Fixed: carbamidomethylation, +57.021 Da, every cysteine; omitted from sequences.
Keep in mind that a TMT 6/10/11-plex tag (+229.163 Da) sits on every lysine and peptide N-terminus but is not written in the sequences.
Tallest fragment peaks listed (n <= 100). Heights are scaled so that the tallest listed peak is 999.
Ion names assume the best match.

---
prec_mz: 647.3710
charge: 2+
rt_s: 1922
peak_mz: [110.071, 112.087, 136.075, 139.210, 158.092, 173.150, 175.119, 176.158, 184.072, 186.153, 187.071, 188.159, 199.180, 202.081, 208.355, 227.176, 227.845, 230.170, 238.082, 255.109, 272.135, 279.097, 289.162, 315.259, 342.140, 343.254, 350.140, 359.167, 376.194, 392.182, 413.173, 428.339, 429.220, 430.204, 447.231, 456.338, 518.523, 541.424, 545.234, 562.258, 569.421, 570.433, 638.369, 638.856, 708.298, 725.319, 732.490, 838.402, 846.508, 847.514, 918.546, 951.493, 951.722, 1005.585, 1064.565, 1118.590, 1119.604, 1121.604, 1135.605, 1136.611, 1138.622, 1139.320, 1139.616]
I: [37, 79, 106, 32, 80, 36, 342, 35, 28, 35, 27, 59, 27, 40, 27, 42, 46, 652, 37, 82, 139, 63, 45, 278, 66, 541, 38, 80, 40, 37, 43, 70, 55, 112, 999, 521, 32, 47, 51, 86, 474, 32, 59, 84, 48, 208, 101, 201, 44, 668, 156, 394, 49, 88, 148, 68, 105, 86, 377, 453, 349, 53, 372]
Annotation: 112.087 R-17 immonium; 136.075 Y immonium; 158.092 y1-17; 175.119 y1; 184.072 int SN-18; 187.071 int DA; 199.180 int LI-28; 202.081 int SN; 227.176 int LI; 230.170 tag ion; 272.135 y2-17; 279.097 int YD; 289.162 y2; 315.259 a1; 343.254 b1; 359.167 y3-17; 376.194 y3; 392.182 int IYD; 428.339 a2; 429.220 y4-18; 430.204 y4-17; 447.231 y4; 456.338 b2; 541.424 a3; 545.234 y5-17; 562.258 y5; 569.421 b3; 638.369 parent-18^2+; 638.856 parent-17^2+; 708.298 y6-17; 725.319 y6; 732.490 b4; 838.402 y7; 847.514 b5; 918.546 b6; 951.493 y8; 1005.585 b7
First choice: LLIYDASNR
Confidence in the match: high, 99%
Alternative assignments: nothing close
Molecular formula: C55[13C]4H97N14[15N]O17 | Theoretical neutral mass: 1292.7291 Da | Explained intensity: 72% | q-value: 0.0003 | Observed mass: 1292.727 Da

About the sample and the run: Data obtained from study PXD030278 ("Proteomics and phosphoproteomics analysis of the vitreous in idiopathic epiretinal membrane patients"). The sample is from Homo sapiens. Sample details: material: vitreous humor. Proteolysis: trypsin. MS/MS on Orbitrap Exploris 480, fragmentation by HCD.